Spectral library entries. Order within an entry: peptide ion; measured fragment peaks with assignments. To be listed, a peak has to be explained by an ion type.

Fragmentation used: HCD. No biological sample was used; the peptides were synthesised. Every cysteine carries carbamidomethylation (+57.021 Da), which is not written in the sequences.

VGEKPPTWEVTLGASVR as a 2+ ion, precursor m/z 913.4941
129.102 : 46% = a2
175.119 : 5% = y1
258.144 : 5% = a3
286.140 : 11% = b3
297.155 : 2% = GEK-H2O internal
315.166 : 5% = GEK internal
396.224 : 2% = b4-H2O
414.236 : 18% = b4
489.277 : 3% = y5
493.277 : 4% = b5-H2O
511.287 : 5% = b5
609.833 : 6% = y11++
706.880 : 100% = y13++
770.930 : 12% = y14++
771.429 : 13% = y14++ isotope
802.478 : 4% = y8
863.959 : 3% = y16++
895.471 : 3% = b8
904.487 : 5% = prec-H2O++
904.984 : 8% = prec-NH3++
931.520 : 8% = y9
1117.599 : 5% = y10
1123.575 : 3% = b10
1218.646 : 4% = y11
1315.699 : 18% = y12
1412.753 : 87% = y13
Confidence: very strong

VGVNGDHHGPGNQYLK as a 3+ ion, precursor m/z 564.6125
110.071 : 16% = H immonium
129.102 : 17% = a2
147.112 : 20% = y1
507.261 : 19% = y9++
512.583 : 16% = y14+++
531.589 : 48% = y15+++
558.604 : 12% = prec-H2O+++
558.939 : 34% = prec-NH3+++
661.813 : 20% = y12++
716.818 : 13% = b14++
718.835 : 70% = y13++
768.373 : 43% = y14++
787.869 : 14% = y15-H2O++
788.375 : 17% = y15-H2O++ isotope
796.880 : 100% = y15++
Confidence: very strong

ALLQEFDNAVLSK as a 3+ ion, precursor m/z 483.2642
120.081 : 57% = F immonium
157.133 : 56% = a2
185.128 : 37% = b2
216.133 : 17% = y2-H2O
223.651 : 22% = y4++
234.143 : 13% = y2
242.149 : 29% = LQ internal
298.212 : 18% = b3
329.218 : 100% = y3-H2O
347.230 : 65% = y3
371.193 : 17% = LQE internal
428.286 : 33% = y4-H2O
446.297 : 85% = y4
477.580 : 25% = prec-NH3+++
502.759 : 14% = y9-H2O++
517.331 : 32% = y5
555.313 : 39% = b5
566.783 : 14% = y10-H2O++
623.818 : 27% = y11-NH3++
631.377 : 20% = y6
702.390 : 14% = b6
746.400 : 18% = y7
817.411 : 13% = b7
931.457 : 22% = b8
985.458 : 15% = b9-NH3
1002.494 : 18% = b9
Confidence: very strong

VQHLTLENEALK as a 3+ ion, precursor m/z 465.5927
129.102 : 6% = y1-H2O
130.087 : 5% = y1-NH3
147.113 : 18% = y1
187.144 : 6% = LT-CO internal
215.139 : 9% = LT internal
228.135 : 4% = b2
243.134 : 7% = LE internal
244.093 : 5% = EN internal
260.197 : 13% = y2
281.161 : 14% = b5-H2O++
287.663 : 9% = y5++
290.166 : 34% = b5++
315.130 : 5% = NEA internal
331.234 : 22% = y3
337.703 : 13% = b6-H2O++
346.708 : 13% = b6++
352.188 : 8% = y6++
365.193 : 18% = b3
402.223 : 7% = b7-H2O++
408.727 : 20% = y7++
411.230 : 23% = b7++
442.269 : 5% = y4-H2O
459.251 : 8% = y8++
459.589 : 74% = prec-H2O+++
459.920 : 96% = prec-NH3+++
468.251 : 7% = b8++
478.278 : 15% = b4
480.256 : 5% = QHLT internal
532.771 : 10% = b9++
557.298 : 5% = y5-NH3
561.314 : 26% = b5-H2O
568.291 : 7% = b10++
574.320 : 100% = y5
579.325 : 59% = b5
584.322 : 15% = y10++
639.346 : 26% = y11-H2O++
639.842 : 38% = y11-NH3++
648.352 : 25% = y11++
674.398 : 15% = b6-H2O
685.350 : 16% = y6-H2O
692.409 : 23% = b6
703.361 : 93% = y6
816.447 : 31% = y7
821.451 : 10% = b7
917.493 : 6% = y8
Confidence: very strong